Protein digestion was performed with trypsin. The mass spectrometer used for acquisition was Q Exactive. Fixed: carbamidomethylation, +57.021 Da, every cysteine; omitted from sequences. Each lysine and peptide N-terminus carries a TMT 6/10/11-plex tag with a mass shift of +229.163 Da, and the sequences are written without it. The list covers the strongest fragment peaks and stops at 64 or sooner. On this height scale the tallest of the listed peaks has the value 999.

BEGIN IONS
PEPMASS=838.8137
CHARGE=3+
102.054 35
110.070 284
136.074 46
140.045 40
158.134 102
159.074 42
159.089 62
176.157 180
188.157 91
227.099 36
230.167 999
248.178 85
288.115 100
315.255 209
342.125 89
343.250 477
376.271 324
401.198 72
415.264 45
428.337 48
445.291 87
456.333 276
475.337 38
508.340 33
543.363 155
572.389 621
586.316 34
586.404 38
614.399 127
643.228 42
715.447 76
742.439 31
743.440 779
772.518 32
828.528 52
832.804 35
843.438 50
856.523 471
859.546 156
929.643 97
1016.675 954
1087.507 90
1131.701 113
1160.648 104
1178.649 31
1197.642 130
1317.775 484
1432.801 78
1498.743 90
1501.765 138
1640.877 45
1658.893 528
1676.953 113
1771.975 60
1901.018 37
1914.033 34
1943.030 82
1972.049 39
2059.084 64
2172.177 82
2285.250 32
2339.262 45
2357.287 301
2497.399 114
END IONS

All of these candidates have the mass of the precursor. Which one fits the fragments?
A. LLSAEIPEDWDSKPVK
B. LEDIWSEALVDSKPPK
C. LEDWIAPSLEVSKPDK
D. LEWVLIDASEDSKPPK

A: LLSAEIPEDWDSKPVK. Matched b and y ions: 23 for A, 3 for B, 4 for C and 3 for D.

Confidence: confident, 99%
Assigned peaks:
ion	m/z
y1	376.271
y2	475.337
y3	572.389
y4	929.643
y5	1016.675
y6	1131.701
y7	1317.775
y8	1432.801
y10	1658.893
y11	1771.975
y12	1901.018
y13	1972.049
y14	2059.084
y15	2172.177
b1	343.250
b2	456.333
b3	543.363
b4	614.399
b5	743.440
b6	856.523
b9	1197.642
b11	1498.743
b13	1943.030
y10-H2O	1640.877
a1	315.255
a2	428.337
a4	586.404
a5	715.447
a6	828.528
precursor-H2O+++	832.804
int(SA)	159.074
int(PE)	227.099
int(SAE)	288.115
int(PED)	342.125
int(LSAE)	401.198
int(SK)	445.291
int(PEDWD)	643.228
immonium E	102.054
immonium W	159.089
cleaved tag	230.167